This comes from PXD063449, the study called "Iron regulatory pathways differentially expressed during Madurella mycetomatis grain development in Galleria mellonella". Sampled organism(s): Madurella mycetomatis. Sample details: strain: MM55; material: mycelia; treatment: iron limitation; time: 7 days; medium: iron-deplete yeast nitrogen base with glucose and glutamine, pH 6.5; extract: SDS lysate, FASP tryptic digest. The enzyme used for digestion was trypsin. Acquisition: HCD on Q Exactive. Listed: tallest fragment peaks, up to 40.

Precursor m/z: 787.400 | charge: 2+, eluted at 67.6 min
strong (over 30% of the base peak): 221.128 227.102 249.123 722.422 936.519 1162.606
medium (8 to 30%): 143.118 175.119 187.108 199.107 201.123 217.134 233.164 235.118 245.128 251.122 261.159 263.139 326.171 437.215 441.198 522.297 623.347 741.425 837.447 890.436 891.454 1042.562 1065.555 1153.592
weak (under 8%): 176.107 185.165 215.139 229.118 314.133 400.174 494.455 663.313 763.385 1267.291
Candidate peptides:
#1 TFYPEVDVTFTVR | almost certain, 99%
Mods: none
Formula: C74H108N16O22
Calculated mass: 1572.7824 Da
Intensity explained: 69%
Backbone bonds with an ion: 9 of 12
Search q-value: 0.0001
Protein: hydroxyisourate hydrolase (MMYC01_203174, A0A175W1U3)
Protein positions: 134-146
Neutral mass: 1572.785 Da
Stretches of unproven order: T1-F2, F10-V12
Identified fragments: y1 175.12, int. PE-28 199.11, int. VT 201.12, a2 221.13, int. PE 227.10, int. EV 229.12, b2 249.12, int. PEV 326.17, int. PEVD 441.20, y4 522.30, y5 623.35, y6 722.42, y7 837.45, y8 936.52, y9 1065.56, y10 1162.61